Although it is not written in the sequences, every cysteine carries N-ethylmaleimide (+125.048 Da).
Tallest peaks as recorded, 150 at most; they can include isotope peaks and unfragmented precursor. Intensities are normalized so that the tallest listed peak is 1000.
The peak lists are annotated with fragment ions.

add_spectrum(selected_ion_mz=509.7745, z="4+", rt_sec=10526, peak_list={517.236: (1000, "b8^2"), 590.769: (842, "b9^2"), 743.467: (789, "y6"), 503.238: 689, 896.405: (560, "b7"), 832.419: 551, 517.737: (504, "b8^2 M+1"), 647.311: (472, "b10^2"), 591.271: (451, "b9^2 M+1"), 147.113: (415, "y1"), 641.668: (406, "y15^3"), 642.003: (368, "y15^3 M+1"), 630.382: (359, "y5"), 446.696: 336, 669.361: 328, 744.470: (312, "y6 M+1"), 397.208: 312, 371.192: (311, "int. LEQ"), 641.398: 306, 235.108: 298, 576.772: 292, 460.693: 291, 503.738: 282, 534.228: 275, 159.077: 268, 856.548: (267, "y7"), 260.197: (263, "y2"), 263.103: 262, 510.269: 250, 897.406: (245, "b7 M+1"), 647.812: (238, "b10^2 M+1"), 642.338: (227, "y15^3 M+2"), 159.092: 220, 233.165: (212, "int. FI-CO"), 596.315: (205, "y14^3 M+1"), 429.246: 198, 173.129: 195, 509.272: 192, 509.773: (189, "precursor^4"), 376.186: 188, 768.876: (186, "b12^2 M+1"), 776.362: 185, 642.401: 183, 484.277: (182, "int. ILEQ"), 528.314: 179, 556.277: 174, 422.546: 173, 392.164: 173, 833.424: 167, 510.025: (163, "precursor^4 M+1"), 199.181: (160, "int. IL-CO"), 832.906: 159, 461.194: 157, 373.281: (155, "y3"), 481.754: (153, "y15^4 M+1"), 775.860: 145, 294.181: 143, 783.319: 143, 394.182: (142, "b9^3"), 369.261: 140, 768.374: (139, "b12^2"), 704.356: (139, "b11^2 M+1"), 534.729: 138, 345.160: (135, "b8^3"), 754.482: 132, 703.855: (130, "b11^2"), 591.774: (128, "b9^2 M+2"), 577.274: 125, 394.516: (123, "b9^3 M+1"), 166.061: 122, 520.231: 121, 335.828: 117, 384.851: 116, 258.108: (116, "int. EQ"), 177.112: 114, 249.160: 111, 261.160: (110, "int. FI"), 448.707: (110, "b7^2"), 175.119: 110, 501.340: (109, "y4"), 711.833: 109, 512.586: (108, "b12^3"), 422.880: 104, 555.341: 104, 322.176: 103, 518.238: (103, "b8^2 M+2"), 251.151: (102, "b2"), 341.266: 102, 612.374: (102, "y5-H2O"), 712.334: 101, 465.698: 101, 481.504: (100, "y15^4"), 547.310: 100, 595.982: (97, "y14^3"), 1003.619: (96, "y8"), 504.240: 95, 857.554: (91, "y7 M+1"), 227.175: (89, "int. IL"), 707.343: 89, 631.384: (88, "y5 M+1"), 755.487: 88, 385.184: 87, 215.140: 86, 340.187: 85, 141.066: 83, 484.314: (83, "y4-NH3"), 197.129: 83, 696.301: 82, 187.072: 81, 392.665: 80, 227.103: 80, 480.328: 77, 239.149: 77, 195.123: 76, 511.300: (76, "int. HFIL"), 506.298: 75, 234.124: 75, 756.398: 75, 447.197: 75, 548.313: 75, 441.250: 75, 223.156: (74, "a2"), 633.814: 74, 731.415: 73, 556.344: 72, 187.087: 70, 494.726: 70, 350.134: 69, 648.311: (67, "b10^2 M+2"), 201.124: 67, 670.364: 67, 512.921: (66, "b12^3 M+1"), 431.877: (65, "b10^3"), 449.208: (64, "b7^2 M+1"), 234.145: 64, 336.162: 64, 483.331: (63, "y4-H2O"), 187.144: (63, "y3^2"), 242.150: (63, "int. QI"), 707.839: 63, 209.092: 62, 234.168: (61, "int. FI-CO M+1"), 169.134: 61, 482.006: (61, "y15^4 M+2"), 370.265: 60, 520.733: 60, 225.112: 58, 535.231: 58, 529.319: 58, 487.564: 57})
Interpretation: IHDRDMQHFILEQILK
ID confidence: 99%
Molecular formula: C91H146N26O25S
Calculated mass: 2035.0673 Da
Error: +0.8 ppm
Matched intensity: 50%
Organism: Drosophila melanogaster

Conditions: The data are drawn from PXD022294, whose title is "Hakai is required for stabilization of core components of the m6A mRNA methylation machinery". Organism of origin: Drosophila melanogaster. Experimental condition: strain: S2R+; material: cells; genotype: control knockdown (lacZ dsRNA). Peptides were generated by digestion with trypsin. Instrument: Q Exactive Plus; fragmentation: HCD.